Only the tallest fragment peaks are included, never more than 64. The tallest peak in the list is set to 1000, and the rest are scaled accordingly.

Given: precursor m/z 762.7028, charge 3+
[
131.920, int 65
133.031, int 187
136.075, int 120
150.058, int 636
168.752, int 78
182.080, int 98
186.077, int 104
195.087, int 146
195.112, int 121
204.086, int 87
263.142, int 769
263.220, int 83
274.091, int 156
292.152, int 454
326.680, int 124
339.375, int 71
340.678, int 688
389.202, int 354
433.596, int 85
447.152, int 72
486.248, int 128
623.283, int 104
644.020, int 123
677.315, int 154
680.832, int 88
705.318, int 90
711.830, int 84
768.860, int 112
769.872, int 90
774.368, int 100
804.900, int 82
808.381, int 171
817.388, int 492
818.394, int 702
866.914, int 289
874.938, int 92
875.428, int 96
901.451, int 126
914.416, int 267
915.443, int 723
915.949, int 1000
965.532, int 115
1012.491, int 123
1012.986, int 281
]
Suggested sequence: GHPPPPPPPPEYGPHADSPVLM
Match confidence: 0.90
PTMs: none
Matched intensity: 39%
Measured neutral mass: 2285.087 Da
Peptide ends: one end was not made by the enzyme
Residues the ladder does not order: G1-H2, P9-S18, P19-V20
Peak labels: 136.075: Imm-Y | 150.058: y1+ | 195.087: b2+ | 263.142: y2+ | 292.152: b6++ | 340.678: b7++ | 389.202: b8++ | 486.248: b5+ | 914.416: b18++ | 1012.491: b20++ | 1012.986: b20++ isotope

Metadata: Proteins were cut into peptides with chymotrypsin. Fragment spectra were generated by HCD and measured on Q Exactive.